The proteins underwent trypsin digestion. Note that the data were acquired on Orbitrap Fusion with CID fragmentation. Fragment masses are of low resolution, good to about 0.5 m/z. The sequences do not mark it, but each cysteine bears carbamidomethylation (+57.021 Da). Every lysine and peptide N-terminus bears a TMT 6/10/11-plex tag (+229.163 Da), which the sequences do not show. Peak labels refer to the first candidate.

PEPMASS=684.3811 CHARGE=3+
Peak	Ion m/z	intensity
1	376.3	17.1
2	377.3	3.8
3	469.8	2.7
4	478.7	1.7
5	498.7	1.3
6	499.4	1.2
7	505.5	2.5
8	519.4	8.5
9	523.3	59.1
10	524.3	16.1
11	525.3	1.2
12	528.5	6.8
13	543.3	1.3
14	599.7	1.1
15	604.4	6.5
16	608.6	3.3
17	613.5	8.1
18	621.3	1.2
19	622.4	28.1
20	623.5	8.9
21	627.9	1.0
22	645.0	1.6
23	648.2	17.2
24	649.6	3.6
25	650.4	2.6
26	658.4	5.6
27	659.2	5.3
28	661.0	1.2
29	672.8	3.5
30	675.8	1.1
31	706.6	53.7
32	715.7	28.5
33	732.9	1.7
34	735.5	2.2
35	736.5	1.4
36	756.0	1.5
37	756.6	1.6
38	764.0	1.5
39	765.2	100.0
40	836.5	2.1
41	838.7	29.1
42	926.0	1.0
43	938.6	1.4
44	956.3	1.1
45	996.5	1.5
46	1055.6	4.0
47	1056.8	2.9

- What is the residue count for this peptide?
  Number of residues: 14.

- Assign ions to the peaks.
  y1+ = 376.3, y1+ 13C = 377.3, b7-H2O++ = 469.8, b8-H2O++ = 519.4, y2+ = 523.3, y2+ 13C = 524.3, b8++ = 528.5, y3-H2O+ = 604.4, y3+ = 622.4, y3+ 13C = 623.5, b4+ = 658.4, b11-H2O++ = 706.6, b11++ = 715.7, y4+ = 735.5, b12++ = 765.2, y5+ = 836.5, b13++ = 838.7, b8+ = 1055.6

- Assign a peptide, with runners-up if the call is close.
  LEADPNSVCTLVFK
P(correct): 0.99

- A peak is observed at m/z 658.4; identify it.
  m/z 658.4 is identified as b4+, representing the first 4 residues (LEAD), charge 1+.